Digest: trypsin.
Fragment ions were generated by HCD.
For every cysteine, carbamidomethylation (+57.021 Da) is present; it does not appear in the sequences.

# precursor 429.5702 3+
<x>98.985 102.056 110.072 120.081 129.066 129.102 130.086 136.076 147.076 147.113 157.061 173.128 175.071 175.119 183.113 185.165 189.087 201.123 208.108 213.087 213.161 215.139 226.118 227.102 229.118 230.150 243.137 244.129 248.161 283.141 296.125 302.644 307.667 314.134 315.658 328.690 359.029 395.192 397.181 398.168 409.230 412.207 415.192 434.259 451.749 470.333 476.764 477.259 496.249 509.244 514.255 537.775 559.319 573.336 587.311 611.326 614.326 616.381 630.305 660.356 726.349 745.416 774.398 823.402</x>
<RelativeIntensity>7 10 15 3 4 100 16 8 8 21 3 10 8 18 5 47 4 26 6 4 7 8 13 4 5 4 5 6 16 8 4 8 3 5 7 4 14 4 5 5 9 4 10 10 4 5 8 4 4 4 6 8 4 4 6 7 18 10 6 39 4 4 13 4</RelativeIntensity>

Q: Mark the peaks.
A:
ion	m/z
y1 +K	147.11
y2 +T	248.16
y4 +SV	434.26
y6 +PE	660.36
y7 +N	774.40
y8++ +K	451.75
y10++ +GD	537.78
y11++ +V	587.31
b2 +IV	213.16
y1-H2O	129.10
y1-NH3	130.09
y2-H2O	230.15
a2	185.17
int. PES-H2O	296.13
int. PES	314.13
int. GDKN	415.19
imm E	102.06

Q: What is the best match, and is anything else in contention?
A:
* IVGDKNPESVTK | confident, 99%

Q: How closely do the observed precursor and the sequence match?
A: Expected m/z 429.5699; deviation +0.8 ppm.

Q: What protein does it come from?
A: Acylamino-acid-releasing enzyme (EmuJ_000843300, A0A068Y8H5), residues 206 to 217.

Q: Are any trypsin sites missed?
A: 1 altogether: after K5.